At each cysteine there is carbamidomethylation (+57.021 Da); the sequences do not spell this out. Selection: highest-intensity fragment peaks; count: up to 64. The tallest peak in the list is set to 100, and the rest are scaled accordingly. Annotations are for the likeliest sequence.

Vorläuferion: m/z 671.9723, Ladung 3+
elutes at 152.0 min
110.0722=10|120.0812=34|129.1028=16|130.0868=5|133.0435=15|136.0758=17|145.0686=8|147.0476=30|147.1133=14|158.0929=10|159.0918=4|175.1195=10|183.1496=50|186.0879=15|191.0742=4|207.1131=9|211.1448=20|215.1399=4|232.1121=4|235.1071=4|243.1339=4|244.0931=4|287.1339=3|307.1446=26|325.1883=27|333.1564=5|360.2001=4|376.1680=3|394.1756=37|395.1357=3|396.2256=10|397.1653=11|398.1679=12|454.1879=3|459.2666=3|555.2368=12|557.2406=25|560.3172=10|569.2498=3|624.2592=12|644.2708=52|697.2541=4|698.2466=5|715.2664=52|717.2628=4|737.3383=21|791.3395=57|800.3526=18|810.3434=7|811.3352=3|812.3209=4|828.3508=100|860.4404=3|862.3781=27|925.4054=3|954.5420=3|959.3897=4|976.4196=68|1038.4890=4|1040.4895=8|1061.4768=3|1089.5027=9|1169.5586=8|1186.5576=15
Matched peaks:
- 147.1133: y1 +K
- 307.1446: y2 +C
- 394.1756: y3 +S
- 557.2406: y4 +Y
- 644.2708: y5 +S
- 791.3395: y6 +F
- 862.3781: y7 +A
- 976.4196: y8 +N
- 1089.5027: y9 +I
- 1186.5576: y10 +P
- 397.1653: b3 +CVH
- 454.1879: b4 +G
- 555.2368: b5 +T
- 715.2664: b6 +C
- 828.3508: b7 +L
- 925.4054: b8 +P
- 1038.4890: b9 +I
- 129.1028: y1-H2O
- 130.0868: y1-NH3
- 376.1680: y3-H2O
- 959.3897: y8-NH3
- 697.2541: b6-H2O
- 810.3434: b7-H2O
- 133.0435: a1
- 232.1121: a2
- 800.3526: a7
- 158.0929: int NA-CO
- 183.1496: int LP-CO
- 186.0879: int NA
- 207.1131: int FS-CO
- 211.1448: int LP
- 235.1071: int FS
- 325.1883: int PIN
- 333.1564: int NAF
- 396.2256: int PINA
- 110.0722: imm H
- 120.0812: imm F
- 136.0758: imm Y
Proposed peptide: CVHGTCLPINAFSYSCK
Confidence: confident, 99%
Modified residues: only the fixed ones; Calculated mass: 2012.8907 Da; Precursor mass error: +2.2 ppm; Protein: Slit homolog 2 protein (SLIT2, O94813); Residues: 1380-1396; Residues whose order the peaks leave open: C1-H3

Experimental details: Sample origin: Homo sapiens. The sample: strain: HEK293T; material: cells; method: Q Exactive, data-dependent MS/MS. Digestion was done with trypsin. Ion dissociation was performed by HCD.